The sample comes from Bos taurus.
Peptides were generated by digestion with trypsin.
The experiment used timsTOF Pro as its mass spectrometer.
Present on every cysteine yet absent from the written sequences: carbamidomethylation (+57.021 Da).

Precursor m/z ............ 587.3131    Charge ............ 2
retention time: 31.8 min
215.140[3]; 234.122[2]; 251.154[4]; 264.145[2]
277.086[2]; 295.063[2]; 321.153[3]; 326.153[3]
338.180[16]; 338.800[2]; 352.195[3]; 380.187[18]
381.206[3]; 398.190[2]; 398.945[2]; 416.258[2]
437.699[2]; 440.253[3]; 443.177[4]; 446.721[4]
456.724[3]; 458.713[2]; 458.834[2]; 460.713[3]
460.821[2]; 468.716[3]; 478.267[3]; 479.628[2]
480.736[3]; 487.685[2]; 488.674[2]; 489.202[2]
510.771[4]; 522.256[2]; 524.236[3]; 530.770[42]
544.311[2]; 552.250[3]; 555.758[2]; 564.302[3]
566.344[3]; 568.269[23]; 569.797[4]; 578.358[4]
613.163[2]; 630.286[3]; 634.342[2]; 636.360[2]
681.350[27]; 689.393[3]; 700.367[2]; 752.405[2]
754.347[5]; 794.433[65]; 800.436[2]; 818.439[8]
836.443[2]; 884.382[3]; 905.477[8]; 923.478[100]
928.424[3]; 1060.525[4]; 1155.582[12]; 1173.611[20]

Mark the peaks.
338.180  y2
568.269  y4
681.350  y5
794.433  y6
923.478  y7
1060.525  y8
530.770  y8(2+)
380.187  b3
836.443  b7
321.153  y2-NH3
905.477  y7-H2O
522.256  y8-NH3(2+)
689.393  b6-H2O
818.439  b7-H2O
352.195  a3
1173.611  prec

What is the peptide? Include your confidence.
LHELLTEYR
Match confidence: almost certain
Also possible: none close

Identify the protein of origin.
Phospholipid-transporting ATPase (ATP11C, A0AAA9RSX8), residues 715 to 723; number of other genes with the same peptide: 1.